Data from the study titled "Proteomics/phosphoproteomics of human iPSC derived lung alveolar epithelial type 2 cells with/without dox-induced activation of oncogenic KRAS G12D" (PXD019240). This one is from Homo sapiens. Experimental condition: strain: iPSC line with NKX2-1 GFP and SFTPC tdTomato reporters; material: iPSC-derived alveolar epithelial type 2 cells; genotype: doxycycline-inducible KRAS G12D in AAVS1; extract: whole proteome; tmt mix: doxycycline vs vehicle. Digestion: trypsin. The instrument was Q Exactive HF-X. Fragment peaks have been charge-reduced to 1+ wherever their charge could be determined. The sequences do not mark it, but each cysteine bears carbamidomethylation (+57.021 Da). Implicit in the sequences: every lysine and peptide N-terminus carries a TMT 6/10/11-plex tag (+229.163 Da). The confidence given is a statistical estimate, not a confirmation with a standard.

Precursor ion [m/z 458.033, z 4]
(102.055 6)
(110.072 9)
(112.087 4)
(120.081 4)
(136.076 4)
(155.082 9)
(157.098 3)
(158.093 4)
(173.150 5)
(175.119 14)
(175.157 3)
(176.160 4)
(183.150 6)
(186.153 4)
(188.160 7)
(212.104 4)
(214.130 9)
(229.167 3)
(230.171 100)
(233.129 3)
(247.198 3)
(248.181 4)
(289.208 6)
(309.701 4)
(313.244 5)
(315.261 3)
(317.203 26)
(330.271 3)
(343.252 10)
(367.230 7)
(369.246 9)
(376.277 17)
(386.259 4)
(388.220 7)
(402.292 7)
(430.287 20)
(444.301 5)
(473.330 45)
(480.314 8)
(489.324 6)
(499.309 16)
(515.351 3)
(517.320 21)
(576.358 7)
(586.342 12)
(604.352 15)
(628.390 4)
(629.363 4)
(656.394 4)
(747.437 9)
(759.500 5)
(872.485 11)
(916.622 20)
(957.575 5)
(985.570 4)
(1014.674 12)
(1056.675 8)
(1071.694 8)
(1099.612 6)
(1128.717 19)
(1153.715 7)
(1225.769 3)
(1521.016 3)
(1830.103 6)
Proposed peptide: SLSSPGGPSKPK
Assignment confidence: 0.99
PTMs: only the fixed ones
Chemical formula: C73[13C]12H144N17[15N]3O23
Monoisotopic mass: 1828.1027 Da
Bond coverage: 9 of 11
Protein: Tether containing UBX domain for GLUT4 (ASPSCR1, Q9BZE9)
Position in protein: 272-283
Species: Homo sapiens
Measured neutral mass: 1828.103 Da
Residues the ladder does not order: P8-K10
Marked peaks:
376.28,y1+
473.33,y2+
1014.67,y5+
1071.69,y6+
1128.72,y7+
1225.77,y8+
317.20,b1+
430.29,b2+
517.32,b3+
604.35,b4+
499.31,b3-H2O+
586.34,b4-H2O+
289.21,a1+
402.29,a2+
489.32,a3+
576.36,a4+
212.10,internal PGG
230.17,cleaved tag